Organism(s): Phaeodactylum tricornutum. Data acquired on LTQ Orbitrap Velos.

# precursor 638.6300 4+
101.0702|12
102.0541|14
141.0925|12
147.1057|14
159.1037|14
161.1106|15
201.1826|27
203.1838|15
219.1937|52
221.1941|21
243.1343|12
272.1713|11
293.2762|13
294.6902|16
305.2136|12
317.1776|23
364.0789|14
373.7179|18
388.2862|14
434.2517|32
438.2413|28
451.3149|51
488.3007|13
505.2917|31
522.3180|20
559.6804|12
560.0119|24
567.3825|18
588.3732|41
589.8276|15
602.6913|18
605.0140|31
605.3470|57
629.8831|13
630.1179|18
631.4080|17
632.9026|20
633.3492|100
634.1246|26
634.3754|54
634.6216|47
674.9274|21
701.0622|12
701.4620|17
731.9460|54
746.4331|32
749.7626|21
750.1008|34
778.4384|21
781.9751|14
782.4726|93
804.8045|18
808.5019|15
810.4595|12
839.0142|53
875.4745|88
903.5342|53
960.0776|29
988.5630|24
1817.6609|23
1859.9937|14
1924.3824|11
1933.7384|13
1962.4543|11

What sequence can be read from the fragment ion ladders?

Precursor m/z = 638.6300, charge = 4+, neutral mass = 2550.491 Da.

For the y series, read from the C-terminus and start from water plus a proton (19.018):
y1 451.3149: +432.2971 = K(+304.21)
y2 588.3732: +137.0583 = H
y3 701.4620: +113.0888 = L/I
Step from the final y ion to the whole peptide (MH+): 1850.04 = residues left unassigned

Take a proton (1.007) as the start and read the b series from the N-terminus:
b1 434.2517: +433.2444 = E with the terminal +304.21
b2 505.2917: +71.0400 = A
b3 633.3492: +128.0575 = Q
b4 746.4331: +113.0839 = L/I
b5 875.4745: +129.0414 = E
b6 988.5630: +113.0885 = L/I

Across the two ladders, b 988.5630 to the complement of y 701.4620: 862.48 = residues left unassigned

That gives (+304.21)-EAQLEL<gap 862.48>LHK(+304.21); these steps do not settle the rest. I and L are not distinguished.

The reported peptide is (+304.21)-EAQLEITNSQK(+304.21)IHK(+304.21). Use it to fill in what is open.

The gap of 862.48 is TNSQK(+304.21), calculated 862.482.
The peptide's calculated mass is 2550.490 Da.

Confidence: very high
Assigned peaks: 451.3149 is y1 +K(+304.21), 588.3732 is y2 +H, 294.6902 is y2++, 701.4620 is y3 +I, 567.3825 is y4++ +K(+304.21), 631.4080 is y5++ +Q, 674.9274 is y6++ +S, 731.9460 is y7++ +N, 488.3007 is y7+++, 782.4726 is y8++ +T, 839.0142 is y9++ +I, 559.6804 is y9+++, 903.5342 is y10++ +E, 602.6913 is y10+++, 960.0776 is y11++ +L, 434.2517 is b1 +(+304.21)-E, 505.2917 is b2 +A, 633.3492 is b3 +Q, 746.4331 is b4 +L, 875.4745 is b5 +E, 988.5630 is b6 +I, 701.0622 is b13+++, 605.3470 is a3, 634.1246 is precursor-H2O++++, 634.3754 is precursor-NH3++++, 243.1343 is internal LE, 101.0702 is Imm-Q, 102.0541 is Imm-E, 305.2136 is intact tag, 560.0119 is y9+++ isotope, 634.6216 is precursor-NH3++++ isotope